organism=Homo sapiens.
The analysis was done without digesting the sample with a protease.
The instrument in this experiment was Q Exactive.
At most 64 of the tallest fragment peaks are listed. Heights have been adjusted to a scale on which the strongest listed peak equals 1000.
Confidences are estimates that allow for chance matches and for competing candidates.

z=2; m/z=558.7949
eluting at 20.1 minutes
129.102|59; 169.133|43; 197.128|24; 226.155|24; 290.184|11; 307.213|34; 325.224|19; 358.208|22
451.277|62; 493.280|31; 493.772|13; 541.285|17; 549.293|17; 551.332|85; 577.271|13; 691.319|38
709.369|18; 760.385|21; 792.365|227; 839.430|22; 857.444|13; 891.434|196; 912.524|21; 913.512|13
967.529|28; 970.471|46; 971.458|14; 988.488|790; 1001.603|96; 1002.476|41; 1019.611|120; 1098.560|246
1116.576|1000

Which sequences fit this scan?
  KPVTNAREAM	0.99

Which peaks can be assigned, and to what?
m/z 577.271: y5
m/z 691.319: y6
m/z 792.365: y7
m/z 891.434: y8
m/z 988.488: y9
m/z 226.155: b2
m/z 325.224: b3
m/z 967.529: b9
m/z 970.471: y9-H2O
m/z 971.458: y9-NH3
m/z 307.213: b3-H2O
m/z 1116.576: precursor
m/z 169.133: int(PV-CO)
m/z 197.128: int(PV)

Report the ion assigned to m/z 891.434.
The signal at m/z 891.434 corresponds to y8, namely the last 8 residues (VTNAREAM), charge 1+.

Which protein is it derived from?
Filamin-A (FLNA, P21333), residues 220 to 229.